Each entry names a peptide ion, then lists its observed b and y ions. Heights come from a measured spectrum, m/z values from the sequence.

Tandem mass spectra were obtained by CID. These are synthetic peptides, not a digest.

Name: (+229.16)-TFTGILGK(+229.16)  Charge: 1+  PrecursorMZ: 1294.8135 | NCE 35
376.28 6 <y1>
433.30 28 <y2>
478.29 11 <b2>
546.38 40 <y3>
579.33 20 <b3>
636.36 58 <b4>
659.47 10 <y4>
716.49 26 <y5>
749.44 98 <b5>
817.53 34 <y6>
862.52 100 <b6>
919.55 38 <b7>
964.60 56 <y7>

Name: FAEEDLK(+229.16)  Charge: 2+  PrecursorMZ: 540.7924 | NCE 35
219.11 12 <b2>
348.16 11 <b3>
367.22 2 <y4++>
376.28 100 <y1>
431.74 20 <y5++>
467.26 9 <y6++>
477.20 20 <b4>
489.36 43 <y2>
592.22 19 <b5>
604.39 37 <y3>
705.31 31 <b6>
733.43 28 <y4>
862.47 16 <y5>

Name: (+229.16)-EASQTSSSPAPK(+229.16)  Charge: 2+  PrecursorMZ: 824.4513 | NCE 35
359.21 17 <b1>
376.28 13 <y1>
430.25 20 <b2>
473.33 100 <y2>
517.28 8 <b3>
544.37 11 <y3>
609.83 1 <y10++>
641.42 48 <y4>
645.34 28 <b4>
728.45 29 <y5>
746.39 32 <b5>
833.42 9 <b6>
902.51 21 <y7>
920.45 15 <b7>
1003.56 16 <y8>
1007.48 40 <b8>
1104.54 3 <b9>
1131.62 9 <y9>
1175.57 56 <b10>
1218.65 8 <y10>
1289.69 12 <y11>

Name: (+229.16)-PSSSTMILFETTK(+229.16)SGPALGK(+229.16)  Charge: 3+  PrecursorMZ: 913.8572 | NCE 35
357.74 5 <y5++>
376.28 86 <y1>
386.25 14 <y6++>
414.26 14 <b2>
429.77 9 <y7++>
433.30 41 <y2>
501.29 18 <b3>
546.38 32 <y3>
588.32 36 <b4>
608.39 32 <y8++>
617.42 32 <y4>
658.92 68 <y9++>
689.37 64 <b5>
709.44 64 <y10++>
714.47 64 <y5>
771.49 77 <y6>
773.96 41 <y11++>
820.41 64 <b6>
847.50 91 <y12++>
858.52 100 <y7>
904.04 18 <y13++>
933.49 32 <b7>
941.52 36 <b13++>
960.58 27 <y14++>
985.04 41 <b14++>
1013.55 55 <b15++>
1026.10 14 <y15++>
1046.58 36 <b8>
1062.08 14 <b16++>
1076.63 32 <y16++>
1097.60 55 <b17++>
1120.14 23 <y17++>
1154.14 41 <b18++>
1163.66 27 <y18++>
1182.65 50 <b19++>
1193.64 18 <b9>
1207.17 23 <y19++>
1215.78 23 <y8>
1316.83 14 <y9>
1322.69 27 <b10>
1417.88 14 <y10>
1423.73 14 <b11>
1524.78 5 <b12>

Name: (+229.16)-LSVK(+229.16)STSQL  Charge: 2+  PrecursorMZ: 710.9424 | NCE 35
343.25 33 <b1>
430.29 37 <b2>
443.81 39 <b4++>
487.33 27 <b5++>
496.30 3 <y7++>
529.35 23 <b3>
537.85 53 <b6++>
581.37 80 <b7++>
645.40 100 <b8++>
886.61 11 <b4>
892.53 36 <y6>
973.64 5 <b5>
991.60 17 <y7>
1074.69 5 <b6>
1078.63 72 <y8>
1161.72 7 <b7>

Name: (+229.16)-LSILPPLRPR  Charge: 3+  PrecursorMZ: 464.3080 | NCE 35
175.12 2 <y1>
272.17 4 <y2>
319.71 7 <y5++>
343.25 4 <b1>
368.23 100 <y6++>
424.78 6 <y7++>
428.27 1 <y3>
430.29 9 <b2>
481.32 1 <y8++>
524.83 20 <y9++>
541.36 3 <y4>
543.37 51 <b3>
560.38 5 <b8++>
608.90 4 <b9++>
638.41 27 <y5>
656.45 56 <b4>
735.46 23 <y6>

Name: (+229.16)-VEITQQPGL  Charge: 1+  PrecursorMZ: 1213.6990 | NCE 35
458.28 12 <b2>
571.37 14 <b3>
672.41 13 <b4>
756.43 3 <y7>
800.47 33 <b5>
928.53 100 <b6>
1025.58 3 <b7>
1082.60 6 <b8>